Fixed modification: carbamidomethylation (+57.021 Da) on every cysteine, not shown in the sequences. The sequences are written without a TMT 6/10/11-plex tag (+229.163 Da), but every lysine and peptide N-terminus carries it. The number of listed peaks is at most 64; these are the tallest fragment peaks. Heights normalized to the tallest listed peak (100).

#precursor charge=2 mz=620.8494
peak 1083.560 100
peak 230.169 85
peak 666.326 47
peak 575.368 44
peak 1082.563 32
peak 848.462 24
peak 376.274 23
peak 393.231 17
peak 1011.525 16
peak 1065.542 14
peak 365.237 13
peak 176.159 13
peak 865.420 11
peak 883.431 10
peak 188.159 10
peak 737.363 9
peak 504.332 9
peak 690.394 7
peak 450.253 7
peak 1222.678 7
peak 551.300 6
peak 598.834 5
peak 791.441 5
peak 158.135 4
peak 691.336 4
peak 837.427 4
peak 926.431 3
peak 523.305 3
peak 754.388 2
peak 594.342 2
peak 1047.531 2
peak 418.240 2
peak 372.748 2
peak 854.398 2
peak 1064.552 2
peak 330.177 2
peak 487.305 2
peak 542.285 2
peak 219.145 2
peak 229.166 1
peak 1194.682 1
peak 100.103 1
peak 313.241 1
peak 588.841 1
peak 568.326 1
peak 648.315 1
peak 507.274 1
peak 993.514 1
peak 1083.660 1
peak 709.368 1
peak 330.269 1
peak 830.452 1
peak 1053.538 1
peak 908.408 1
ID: YGTDAQK 99%
Molecular formula: C49[13C]8H91N11[15N]2O17 | Monoisotopic mass: 1239.6865 Da | Precursor mass error: -1.8 ppm | Intensity explained: 56% | Bond coverage: 6 of 6 | Neutral mass: 1239.684 Da | Residues the ladder does not order: none
Assignments:
peak 1083.560 100 "?"
peak 230.169 85 "cleaved tag"
peak 666.326 47 "b4"
peak 575.368 44 "y3"
peak 1082.563 32 "?"
peak 848.462 24 "y6"
peak 376.274 23 "y1"
peak 393.231 17 "b1"
peak 1011.525 16 "?"
peak 1065.542 14 "?"
peak 365.237 13 "a1"
peak 176.159 13 "?"
peak 865.420 11 "b6"
peak 883.431 10 "?"
peak 188.159 10 "?"
peak 737.363 9 "b5"
peak 504.332 9 "y2"
peak 690.394 7 "y4"
peak 450.253 7 "b2"
peak 1222.678 7 "?"
peak 551.300 6 "b3"
peak 598.834 5 "?"
peak 791.441 5 "y5"
peak 158.135 4 "?"
peak 691.336 4 "?"
peak 837.427 4 "a6"
peak 926.431 3 "?"
peak 523.305 3 "a3"
peak 754.388 2 "?"
peak 594.342 2 "?"
peak 1047.531 2 "?"
peak 418.240 2 "?"
peak 372.748 2 "?"
peak 854.398 2 "?"
peak 1064.552 2 "?"
peak 330.177 2 "?"
peak 487.305 2 "y2-NH3"
peak 542.285 2 "?"
peak 219.145 2 "?"
peak 229.166 1 "?"
peak 1194.682 1 "?"
peak 100.103 1 "?"
peak 313.241 1 "?"
peak 588.841 1 "?"
peak 568.326 1 "?"
peak 648.315 1 "b4-H2O"
peak 507.274 1 "?"
peak 993.514 1 "?"
peak 1083.660 1 "?"
peak 709.368 1 "a5"
peak 330.269 1 "?"
peak 830.452 1 "y6-H2O"
peak 1053.538 1 "?"
peak 908.408 1 "?"

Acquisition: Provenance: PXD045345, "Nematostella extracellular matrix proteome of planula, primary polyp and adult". The sample analysed here came from Nematostella vectensis. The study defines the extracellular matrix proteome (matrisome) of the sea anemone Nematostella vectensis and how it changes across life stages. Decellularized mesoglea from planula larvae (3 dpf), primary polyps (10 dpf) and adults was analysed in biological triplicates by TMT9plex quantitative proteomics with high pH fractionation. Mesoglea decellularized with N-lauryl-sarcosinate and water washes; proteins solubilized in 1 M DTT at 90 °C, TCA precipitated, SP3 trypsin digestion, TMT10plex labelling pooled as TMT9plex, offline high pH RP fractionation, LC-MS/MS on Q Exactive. The sample: material: decellularized mesoglea (extracellular matrix). The sample was digested using trypsin. Acquisition instrument: Q Exactive.